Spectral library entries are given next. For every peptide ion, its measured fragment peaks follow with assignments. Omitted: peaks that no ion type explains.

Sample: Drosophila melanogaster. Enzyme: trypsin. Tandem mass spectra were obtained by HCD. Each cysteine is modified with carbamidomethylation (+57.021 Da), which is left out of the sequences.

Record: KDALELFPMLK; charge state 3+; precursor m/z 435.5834
> 120.082, 100 F immonium
> 488.292, 51 y4
> 229.102, 24 internal PM
> 670.381, 20 b6
> 557.296, 20 b5
> 260.198, 19 y2
> 129.103, 11 y1-H2O
> 201.107, 11 internal PM-CO
> 342.186, 11 internal PML
> 635.358, 9 y5
> 428.252, 9 b4
> 244.130, 9 b2
> 147.113, 8 y1
> 391.240, 8 y3
> 539.285, 7 b5-H2O
> 102.056, 6 E immonium
> 244.650, 4 y4++
> 130.087, 4 y1-NH3
> 652.370, 3 b6-H2O
> 315.168, 3 b3
> 489.257, 3 internal LFPM
> 261.161, 3 internal LF
> 245.130, 3 internal FP
> 217.137, 3 internal FP-CO
> 242.188, 3 y2-H2O
> 642.387, 3 a6
> 314.172, 2 internal ALE
> 233.166, 2 internal LF-CO
> 529.301, 2 a5
Chance of being right: 99%

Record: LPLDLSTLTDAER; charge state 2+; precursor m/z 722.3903
> 892.439, 100 y8
> 1120.554, 99 y10
> 326.173, 89 internal PLD
> 183.150, 74 a2
> 211.145, 66 b2
> 1233.635, 58 y11
> 175.120, 52 y1
> 1005.521, 49 y9
> 805.408, 47 y7
> 439.258, 39 b4
> 375.200, 31 y3
> 704.362, 26 y6
> 591.276, 20 y5
> 201.125, 18 internal LS
> 665.852, 17 y12++
> 411.260, 16 a4
> 229.119, 15 internal LD
> 874.436, 13 y8-H2O
Chance of being right: 99%

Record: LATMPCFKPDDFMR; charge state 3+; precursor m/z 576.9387
> 780.338, 100 y6
> 656.797, 60 y10++
> 157.134, 58 a2
> 185.129, 43 b2
> 258.092, 42 internal PC
> 1055.503, 39 y8
> 1312.582, 26 y10
> 908.430, 25 y7
> 453.230, 24 y3
> 120.082, 20 F immonium
> 175.120, 19 y1
> 230.097, 18 internal PC-CO
> 568.256, 16 y4
> 533.256, 16 internal PCFK
> 405.161, 16 internal PCF
> 286.177, 15 b3
> 276.172, 14 internal FK
> 268.166, 12 b3-H2O
> 808.359, 12 y13++
> 1215.531, 9 y9
> 608.269, 9 y9++
> 104.054, 9 M immonium
Chance of being right: 99%

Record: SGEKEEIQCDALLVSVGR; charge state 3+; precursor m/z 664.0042
> 630.396, 100 y6
> 517.311, 93 y5
> 418.243, 61 y4
> 743.481, 43 y7
> 773.370, 38 b7
> 660.286, 28 b6
> 901.433, 23 b8
> 814.518, 21 y8
> 1089.579, 18 y10
> 929.544, 18 y9
> 1247.525, 16 b11
> 276.066, 15 internal CD
> 101.072, 15 Q immonium
> 347.103, 13 internal CDA
> 175.119, 13 y1
> 331.210, 12 y3
> 133.044, 12 C(cam) immonium
> 185.166, 10 internal LV-CO
> 232.141, 10 y2
> 213.160, 10 internal LV
Chance of being right: 99%